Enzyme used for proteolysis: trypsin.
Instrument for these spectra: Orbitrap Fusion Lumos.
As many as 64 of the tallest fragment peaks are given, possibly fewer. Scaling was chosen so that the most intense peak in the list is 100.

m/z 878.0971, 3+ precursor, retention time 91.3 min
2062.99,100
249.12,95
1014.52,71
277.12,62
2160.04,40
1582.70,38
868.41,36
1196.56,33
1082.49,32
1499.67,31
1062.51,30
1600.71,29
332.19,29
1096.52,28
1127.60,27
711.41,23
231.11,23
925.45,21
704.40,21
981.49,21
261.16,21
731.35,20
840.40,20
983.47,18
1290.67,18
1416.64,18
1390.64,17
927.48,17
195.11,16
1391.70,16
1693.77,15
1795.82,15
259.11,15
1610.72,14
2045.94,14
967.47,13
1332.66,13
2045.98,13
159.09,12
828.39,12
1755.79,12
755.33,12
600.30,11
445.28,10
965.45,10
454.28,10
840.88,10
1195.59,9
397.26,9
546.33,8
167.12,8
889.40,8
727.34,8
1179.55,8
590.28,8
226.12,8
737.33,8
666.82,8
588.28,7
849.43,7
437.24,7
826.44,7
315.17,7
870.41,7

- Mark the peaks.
  167.12: int(PP-CO)
195.11: int(PP)
249.12: a2
259.11: b2-H2O
261.16: y2
277.12: b2
315.17: y3-NH3
332.19: y3
437.24: int(PPIE)
445.28: y4
546.33: y5
704.40: y7
731.35: int(PPIEYM)
981.49: y9
983.47: y17++
1096.52: y10
1195.59: y11
1332.66: y12
1755.79: y15
2045.98: y18-NH3
2062.99: y18
2160.04: y19

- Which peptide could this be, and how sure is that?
  EFVPPPPIEYMHVDNYGTTIANK [confident]

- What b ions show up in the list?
  b2.

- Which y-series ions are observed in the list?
  y2, y3, y4, y5, y7, y9, y10, y11, y12, y15, y17, y18 and y19.